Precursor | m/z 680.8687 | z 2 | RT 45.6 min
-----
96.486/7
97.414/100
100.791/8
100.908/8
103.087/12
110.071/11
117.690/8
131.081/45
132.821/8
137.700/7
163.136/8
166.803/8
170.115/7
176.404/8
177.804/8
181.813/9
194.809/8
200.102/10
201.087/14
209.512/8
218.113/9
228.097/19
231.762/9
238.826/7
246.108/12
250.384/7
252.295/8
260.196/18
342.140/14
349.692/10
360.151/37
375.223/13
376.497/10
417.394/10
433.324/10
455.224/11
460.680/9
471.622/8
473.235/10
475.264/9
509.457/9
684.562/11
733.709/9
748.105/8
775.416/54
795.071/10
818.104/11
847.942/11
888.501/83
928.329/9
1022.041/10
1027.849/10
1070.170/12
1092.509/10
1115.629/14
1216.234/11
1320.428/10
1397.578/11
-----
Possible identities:
1) (+57.02)-TSNILSDVVDLK (prob. 65%)
2) none of these (prob. 35%)
Precursor neutral mass: 1359.723 Da
Matched peaks: 131.081 = a1, 218.113 = a2, 228.097 = b2-H2O, 246.108 = b2, 260.196 = y2, 342.140 = b3-H2O, 360.151 = b3, 375.223 = y3, 455.224 = b4-H2O, 473.235 = b4, 775.416 = y7, 888.501 = y8, 1115.629 = y10

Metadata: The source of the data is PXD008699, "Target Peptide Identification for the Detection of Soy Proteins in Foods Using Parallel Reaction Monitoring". In terms of species, the sample is from Glycine max. Soy ingredients extracted in 50 mM Tris-HCl pH 8.6 with 6 M urea, 20 mM DTT, 1% PVPP; in-solution trypsin digestion, C18 spin column cleanup; LC-MS/MS top 10 data-dependent acquisition on Q Exactive Plus Orbitrap. The protease here was trypsin. Fragmentation was carried out by HCD.